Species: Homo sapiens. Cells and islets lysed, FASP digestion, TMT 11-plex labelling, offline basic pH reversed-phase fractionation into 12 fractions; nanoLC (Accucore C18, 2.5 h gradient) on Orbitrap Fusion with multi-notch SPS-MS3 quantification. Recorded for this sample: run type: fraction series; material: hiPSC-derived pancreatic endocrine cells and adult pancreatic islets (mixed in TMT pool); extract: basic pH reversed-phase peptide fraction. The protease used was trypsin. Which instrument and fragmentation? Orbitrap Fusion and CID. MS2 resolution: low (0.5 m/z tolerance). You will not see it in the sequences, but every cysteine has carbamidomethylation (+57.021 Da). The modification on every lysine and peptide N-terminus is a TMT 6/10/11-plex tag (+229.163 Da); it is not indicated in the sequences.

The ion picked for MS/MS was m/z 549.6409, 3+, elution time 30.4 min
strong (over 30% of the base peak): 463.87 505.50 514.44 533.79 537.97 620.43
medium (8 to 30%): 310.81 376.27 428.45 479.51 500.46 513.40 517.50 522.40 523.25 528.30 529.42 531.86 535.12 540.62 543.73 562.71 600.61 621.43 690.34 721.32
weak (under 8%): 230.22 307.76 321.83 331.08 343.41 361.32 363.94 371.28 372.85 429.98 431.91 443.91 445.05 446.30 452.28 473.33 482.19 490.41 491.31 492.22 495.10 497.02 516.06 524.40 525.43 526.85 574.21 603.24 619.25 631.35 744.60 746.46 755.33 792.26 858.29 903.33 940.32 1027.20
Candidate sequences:
- QHM[+15.9949]VNATPFK: 99%
Chemical formula: C68[13C]8H121N17[15N]2O19S; Monoisotopic mass: 1645.9016 Da; Precursor error: -0.4 ppm; Explained intensity: 47%; Bond coverage: 5 of 9; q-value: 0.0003; Source protein: Interferon-stimulated 20 kDa exonuclease-like 2 (ISG20L2, Q9H9L3); Observed mass: 1645.901 Da
Peak labels: 310.81 (y3++) | 376.27 (y1) | 428.45 (b5++) | 463.87 (b6++) | 505.50 (b7-H2O++ or y2-H2O) | 514.44 (b7++) | 523.25 (y2) | 524.40 (y2 isotope) | 543.73 (p-H2O+++) | 562.71 (b8++) | 620.43 (y3) | 621.43 (y3 isotope) | 721.32 (y4)